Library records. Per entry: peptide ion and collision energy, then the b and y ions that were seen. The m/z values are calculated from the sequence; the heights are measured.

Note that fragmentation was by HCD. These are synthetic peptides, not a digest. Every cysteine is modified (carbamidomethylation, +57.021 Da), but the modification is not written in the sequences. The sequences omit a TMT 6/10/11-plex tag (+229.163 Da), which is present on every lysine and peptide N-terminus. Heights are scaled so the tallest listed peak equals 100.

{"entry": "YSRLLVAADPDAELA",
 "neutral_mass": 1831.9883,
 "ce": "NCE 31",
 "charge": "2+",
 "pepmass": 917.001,
 "mz_array": [203.139, 393.234, 516.824, 552.342, 609.856, 615.298, 658.382, 715.896, 751.414, 815.936, 862.535, 872.478, 961.603, 1032.640, 1103.677, 1218.704, 1430.784, 1501.821, 1630.864],
 "intensity_array": [3, 1, 2, 2, 100, 7, 1, 29, 13, 48, 1, 18, 3, 1, 3, 14, 1, 1, 1],
 "ion": ["y2", "b1", "b7^2", "b8^2", "b9^2", "y6", "b10^2", "b11^2", "b12^2", "b13^2", "b5", "b14^2", "b6", "b7", "b8", "b9", "b11", "b12", "b13"]}

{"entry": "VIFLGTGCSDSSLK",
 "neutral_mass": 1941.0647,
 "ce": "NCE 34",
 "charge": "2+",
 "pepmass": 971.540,
 "mz_array": [329.239, 376.276, 442.323, 489.360, 576.392, 589.391, 663.424, 677.348, 702.475, 759.497, 778.451, 860.544, 865.483, 917.566, 1025.513, 1077.596, 1082.535, 1164.628, 1183.583, 1279.655, 1353.688, 1366.687, 1453.719, 1500.757, 1566.803, 1613.841],
 "intensity_array": [100, 67, 86, 17, 15, 80, 65, 3, 54, 26, 9, 16, 14, 5, 9, 5, 28, 3, 20, 20, 26, 4, 8, 26, 4, 17],
 "ion": ["b1", "y1", "b2", "y2", "y3", "b3", "y4", "y11^2", "b4", "b5", "y5", "b6", "y6", "b7", "y7", "b8", "y8", "b9", "y9", "b10", "y11", "b11", "b12", "y12", "b13", "y13"]}

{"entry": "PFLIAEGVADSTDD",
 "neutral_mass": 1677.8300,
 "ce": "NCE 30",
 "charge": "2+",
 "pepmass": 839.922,
 "mz_array": [249.072, 350.119, 437.151, 474.291, 587.375, 623.216, 700.460, 771.497, 900.539, 957.561, 979.385, 1056.629, 1127.666, 1242.693, 1329.725],
 "intensity_array": [19, 15, 6, 13, 33, 12, 75, 48, 46, 100, 10, 60, 29, 27, 8],
 "ion": ["y2", "y3", "y4", "b2", "b3", "y6", "b4", "b5", "b6", "b7", "y10", "b8", "b9", "b10", "b11"]}

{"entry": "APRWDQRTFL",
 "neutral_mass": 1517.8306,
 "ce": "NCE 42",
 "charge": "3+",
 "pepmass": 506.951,
 "mz_array": [132.102, 277.684, 279.170, 301.207, 370.724, 380.218, 398.260, 428.237, 492.267, 536.319, 561.296, 609.823, 664.378, 779.405, 855.467, 965.484],
 "intensity_array": [13, 30, 11, 67, 3, 3, 1, 100, 26, 7, 2, 8, 47, 11, 3, 11],
 "ion": ["y1", "b3^2", "y2", "b1", "b4^2", "y3", "b2", "b5^2", "b6^2", "y4", "y8^2", "y9^2", "y5", "y6", "b5", "y7"]}

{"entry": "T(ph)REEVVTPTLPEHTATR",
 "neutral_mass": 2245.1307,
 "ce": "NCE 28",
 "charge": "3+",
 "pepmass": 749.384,
 "mz_array": [175.119, 284.146, 293.159, 347.204, 348.668, 406.206, 411.184, 413.189, 448.251, 462.723, 512.257, 513.272, 561.799, 562.781, 585.310, 611.308, 612.323, 661.831, 711.391, 714.353, 718.373, 811.406, 825.371, 831.421, 918.484, 924.490, 1023.507, 1025.537, 1122.590, 1223.638, 1322.706, 1421.775],
 "intensity_array": [6, 2, 4, 3, 3, 34, 3, 16, 5, 32, 49, 5, 44, 45, 13, 4, 15, 15, 11, 6, 14, 100, 2, 3, 4, 10, 6, 8, 50, 14, 5, 2],
 "ion": ["y1", "b2^2", "y5^2", "y3", "b3^2", "y7^2", "b1", "b4^2", "y4", "b5^2", "b6^2", "y9^2", "y10^2", "b7^2", "y5", "b8^2", "y11^2", "b9^2", "y13^2", "y6", "b10^2", "y7", "b4", "b12^2", "y16^2", "y8", "b6", "y9", "y10", "y11", "y12", "y13"]}

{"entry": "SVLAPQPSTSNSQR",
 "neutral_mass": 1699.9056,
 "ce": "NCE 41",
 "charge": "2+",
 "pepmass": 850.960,
 "mz_array": [175.119, 303.178, 317.202, 390.210, 416.271, 504.252, 529.355, 591.284, 600.392, 692.332, 697.445, 779.364, 825.503, 876.417, 1004.476, 1101.528, 1172.565, 1285.650, 1384.718, 1526.801],
 "intensity_array": [29, 6, 84, 7, 100, 5, 89, 10, 62, 6, 2, 3, 14, 32, 3, 50, 18, 11, 5, 4],
 "ion": ["y1", "y2", "b1", "y3", "b2", "y4", "b3", "y5", "b4", "y6", "b5", "y7", "b6", "y8", "y9", "y10", "y11", "y12", "y13", "b13"]}

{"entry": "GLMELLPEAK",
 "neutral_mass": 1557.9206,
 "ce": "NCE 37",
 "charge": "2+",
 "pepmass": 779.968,
 "mz_array": [287.192, 376.276, 400.276, 447.313, 531.316, 576.355, 660.359, 673.408, 773.443, 786.492, 886.527, 899.576, 983.580, 1028.619, 1112.622, 1159.659, 1183.659, 1272.744],
 "intensity_array": [17, 19, 23, 29, 20, 4, 69, 100, 66, 21, 47, 9, 1, 5, 5, 5, 2, 1],
 "ion": ["b1", "y1", "b2", "y2", "b3", "y3", "b4", "y4", "b5", "y5", "b6", "y6", "b7", "y7", "b8", "y8", "b9", "y9"]}

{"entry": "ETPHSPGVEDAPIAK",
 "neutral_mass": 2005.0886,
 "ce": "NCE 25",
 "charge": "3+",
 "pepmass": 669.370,
 "mz_array": [329.228, 347.690, 359.213, 364.747, 376.276, 391.206, 439.732, 447.313, 460.260, 468.243, 517.777, 560.397, 582.298, 613.353, 639.812, 656.869, 657.450, 675.330, 694.372, 723.857, 728.487, 780.399, 781.404, 815.917, 843.514, 972.556, 1034.547, 1071.625, 1128.646, 1225.699, 1278.616, 1349.653],
 "intensity_array": [25, 9, 2, 2, 11, 17, 3, 25, 6, 11, 21, 10, 21, 36, 47, 9, 100, 77, 22, 6, 21, 6, 48, 2, 15, 14, 1, 2, 2, 5, 2, 6],
 "ion": ["y4^2", "b4^2", "b1", "y5^2", "y1", "b5^2", "b6^2", "y2", "b2", "b7^2", "b8^2", "y3", "b9^2", "y10^2", "b10^2", "y11^2", "y4", "b11^2", "b4", "b12^2", "y5", "b13^2", "b5", "b14^2", "y6", "y7", "b8", "y8", "y9", "y10", "b10", "b11"]}

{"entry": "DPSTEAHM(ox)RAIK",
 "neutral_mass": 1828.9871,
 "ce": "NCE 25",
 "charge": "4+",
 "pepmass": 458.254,
 "mz_array": [334.202, 345.197, 357.881, 358.753, 376.276, 400.896, 424.206, 432.270, 434.578, 447.885, 485.580, 495.940, 500.800, 529.282, 536.318, 600.840, 630.330, 651.364, 759.372, 830.409],
 "intensity_array": [33, 67, 61, 11, 39, 11, 6, 39, 33, 11, 11, 50, 100, 44, 83, 72, 39, 44, 50, 22],
 "ion": ["y6^3", "b1", "y7^3", "y4^2", "y1", "y8^3", "b9^3", "y5^2", "y9^3", "b10^3", "b11^3", "y11^3", "y6^2", "b3", "y7^2", "y8^2", "b4", "y9^2", "b5", "b6"]}

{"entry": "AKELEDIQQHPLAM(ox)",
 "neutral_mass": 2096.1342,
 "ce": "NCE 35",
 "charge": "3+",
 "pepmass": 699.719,
 "mz_array": [166.053, 237.090, 301.207, 329.736, 350.174, 394.258, 447.227, 450.800, 515.321, 572.834, 584.286, 629.376, 658.465, 693.406, 757.435, 787.508, 825.964, 900.592, 953.487, 1029.635, 1144.661, 1257.745, 1385.804, 1513.863],
 "intensity_array": [9, 28, 2, 2, 5, 11, 45, 6, 10, 90, 2, 39, 1, 80, 100, 2, 17, 1, 1, 2, 10, 5, 8, 9],
 "ion": ["y1", "y2", "b1", "b2^2", "y3", "b3^2", "y4", "b4^2", "b5^2", "b6^2", "y5", "b7^2", "b2", "b8^2", "b9^2", "b3", "b10^2", "b4", "y8", "b5", "b6", "b7", "b8", "b9"]}

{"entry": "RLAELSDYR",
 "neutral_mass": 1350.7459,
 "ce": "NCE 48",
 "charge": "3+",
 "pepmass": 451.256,
 "mz_array": [175.119, 193.639, 250.181, 285.700, 338.182, 350.221, 386.271, 406.763, 450.279, 453.209, 499.355, 507.793, 540.241, 570.393, 653.325, 699.435],
 "intensity_array": [53, 20, 2, 5, 100, 26, 5, 3, 2, 1, 1, 3, 3, 2, 1, 4],
 "ion": ["y1", "b1^2", "b2^2", "b3^2", "y2", "b4^2", "b1", "b5^2", "b6^2", "y3", "b2", "b7^2", "y4", "b3", "y5", "b4"]}

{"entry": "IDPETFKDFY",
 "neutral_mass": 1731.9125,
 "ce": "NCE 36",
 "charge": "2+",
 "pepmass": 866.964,
 "mz_array": [343.254, 458.281, 555.334, 645.379, 684.377, 702.892, 776.427, 785.424, 801.434, 932.493, 948.503, 1049.551, 1178.593, 1275.646, 1390.673],
 "intensity_array": [18, 100, 1, 4, 9, 30, 4, 13, 11, 4, 17, 11, 3, 54, 10],
 "ion": ["b1", "b2", "b3", "b7^2", "b4", "b8^2", "b9^2", "b5", "y4", "b6", "y5", "y6", "y7", "y8", "y9"]}

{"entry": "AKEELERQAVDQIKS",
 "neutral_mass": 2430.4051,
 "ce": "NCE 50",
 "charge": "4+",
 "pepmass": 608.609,
 "mz_array": [301.207, 329.736, 394.258, 425.252, 438.931, 458.779, 459.777, 463.308, 481.617, 505.296, 515.321, 538.319, 576.392, 576.661, 579.842, 637.375, 657.893, 704.450, 721.922, 757.441, 758.438, 806.975, 819.477, 864.488, 916.550, 918.546, 928.518, 989.583, 1158.677],
 "intensity_array": [24, 9, 37, 4, 13, 100, 7, 82, 5, 3, 42, 3, 21, 41, 52, 13, 34, 21, 5, 6, 5, 4, 9, 31, 10, 3, 4, 4, 5],
 "ion": ["b1", "b2^2", "b3^2", "y9^3", "b7^3", "b4^2", "y6^2", "y2", "b8^3", "b9^3", "b5^2", "b10^3", "y3", "b11^3", "b6^2", "y9^2", "b7^2", "y4", "b8^2", "b9^2", "y11^2", "b10^2", "y5", "b11^2", "b4", "y6", "b12^2", "y7", "b6"]}